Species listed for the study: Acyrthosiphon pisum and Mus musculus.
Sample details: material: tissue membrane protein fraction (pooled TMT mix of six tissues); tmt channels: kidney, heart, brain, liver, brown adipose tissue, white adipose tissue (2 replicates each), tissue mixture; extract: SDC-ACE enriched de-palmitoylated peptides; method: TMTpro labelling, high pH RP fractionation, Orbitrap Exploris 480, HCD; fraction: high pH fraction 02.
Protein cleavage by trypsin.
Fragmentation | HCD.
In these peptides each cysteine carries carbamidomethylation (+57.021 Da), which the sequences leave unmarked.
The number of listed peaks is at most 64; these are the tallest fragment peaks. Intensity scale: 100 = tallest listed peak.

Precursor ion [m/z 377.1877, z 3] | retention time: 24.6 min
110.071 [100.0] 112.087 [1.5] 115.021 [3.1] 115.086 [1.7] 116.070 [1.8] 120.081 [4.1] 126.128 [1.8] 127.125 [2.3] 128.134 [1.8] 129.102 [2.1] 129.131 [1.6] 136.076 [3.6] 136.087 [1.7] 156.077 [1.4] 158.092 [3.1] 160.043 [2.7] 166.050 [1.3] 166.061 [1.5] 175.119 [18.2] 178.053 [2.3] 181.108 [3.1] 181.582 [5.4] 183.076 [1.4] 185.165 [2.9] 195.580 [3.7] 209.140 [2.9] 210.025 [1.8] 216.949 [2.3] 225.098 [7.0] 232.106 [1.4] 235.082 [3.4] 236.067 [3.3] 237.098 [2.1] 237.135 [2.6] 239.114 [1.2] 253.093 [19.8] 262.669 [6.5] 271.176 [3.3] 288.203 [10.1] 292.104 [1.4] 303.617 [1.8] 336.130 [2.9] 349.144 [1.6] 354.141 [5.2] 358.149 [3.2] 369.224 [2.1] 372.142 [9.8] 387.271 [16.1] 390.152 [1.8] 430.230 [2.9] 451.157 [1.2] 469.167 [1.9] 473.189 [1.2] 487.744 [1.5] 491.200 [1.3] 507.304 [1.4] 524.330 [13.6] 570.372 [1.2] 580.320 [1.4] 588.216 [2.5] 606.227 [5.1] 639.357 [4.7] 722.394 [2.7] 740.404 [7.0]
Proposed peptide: HDHTDHVIR (prob. 99%)
Mods: none | Formula: C47H72N18O15 | Theoretical neutral mass: 1128.5425 Da | Matched intensity: 77% | Order taken from the database: H1-D2
Assignments: 175.119 = y1 +R; 288.203 = y2 +I; 387.271 = y3 +V; 524.330 = y4 +H; 262.669 = y4++; 639.357 = y5 +D; 740.404 = y6 +T; 253.093 = b2 +HD; 390.152 = b3 +H; 195.580 = b3++; 491.200 = b4 +T; 606.227 = b5 +D; 303.617 = b5++; 158.092 = y1-NH3; 271.176 = y2-NH3; 507.304 = y4-NH3; 722.394 = y6-H2O; 430.230 = y7-H2O++; 487.744 = y8-H2O++; 235.082 = b2-H2O; 473.189 = b4-H2O; 237.098 = b4-H2O++; 588.216 = b5-H2O; 225.098 = a2; 209.140 = int. HV-CO; 237.135 = int. HV; 239.114 = int. HT; 336.130 = int. DHT-H2O; 354.141 = int. DHT; 469.167 = int. DHTD; 110.071 = Imm-H; 112.087 = Imm-R-NH3